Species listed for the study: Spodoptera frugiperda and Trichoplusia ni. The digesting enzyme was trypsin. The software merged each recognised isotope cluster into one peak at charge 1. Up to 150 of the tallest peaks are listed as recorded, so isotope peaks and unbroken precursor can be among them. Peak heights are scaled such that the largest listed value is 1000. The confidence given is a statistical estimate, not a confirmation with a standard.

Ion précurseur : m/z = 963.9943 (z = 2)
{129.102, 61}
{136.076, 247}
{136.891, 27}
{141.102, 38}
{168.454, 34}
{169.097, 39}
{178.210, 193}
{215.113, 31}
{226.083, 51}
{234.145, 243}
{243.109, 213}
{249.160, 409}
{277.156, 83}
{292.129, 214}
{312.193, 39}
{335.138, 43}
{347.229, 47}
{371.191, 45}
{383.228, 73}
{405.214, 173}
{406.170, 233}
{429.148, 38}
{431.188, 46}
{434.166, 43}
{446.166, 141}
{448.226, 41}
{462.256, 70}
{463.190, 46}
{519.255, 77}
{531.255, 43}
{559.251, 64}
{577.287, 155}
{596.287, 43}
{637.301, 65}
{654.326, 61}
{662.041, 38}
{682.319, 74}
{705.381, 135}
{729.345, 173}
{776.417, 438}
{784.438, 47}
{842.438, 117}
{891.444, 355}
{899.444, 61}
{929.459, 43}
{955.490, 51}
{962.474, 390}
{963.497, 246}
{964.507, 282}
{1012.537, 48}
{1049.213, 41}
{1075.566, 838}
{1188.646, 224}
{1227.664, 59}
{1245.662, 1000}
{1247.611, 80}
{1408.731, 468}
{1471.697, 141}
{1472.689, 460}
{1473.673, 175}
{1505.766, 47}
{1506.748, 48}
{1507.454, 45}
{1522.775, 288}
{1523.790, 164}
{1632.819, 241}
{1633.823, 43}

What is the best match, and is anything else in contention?
LYQNYGILADAKDDISK
Probability correct: 0.99

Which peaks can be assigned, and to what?
mz,ion
129.102,y1-H2O
136.076,immonium Y
215.113,internal QN-CO
234.145,y2
243.109,internal QN
249.160,a2
277.156,b2
292.129,internal YQ
347.229,y3
371.191,internal LADA
405.214,b3
406.170,internal YQN
462.256,y4
519.255,b4
577.287,y5
654.326,a5
682.319,b5
705.381,y6
776.417,y7
891.444,y8
955.490,p-NH3(2+)
1075.566,y10
1188.646,y11
1227.664,y12-H2O
1245.662,y12
1408.731,y13
1505.766,y14-NH3
1522.775,y14
1523.790,y14 isotope
1632.819,y15-H2O
1633.823,y15-H2O isotope

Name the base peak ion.
m/z 1245.662 is identified as y12, representing the last 12 residues (GILADAKDDISK), charge 1+.

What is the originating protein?
SFRICE_029007 (SFRICE_029007, A0A2H1X5T0, Spodoptera frugiperda), residues 9 to 25 (not unique: other genes encoding it, 2).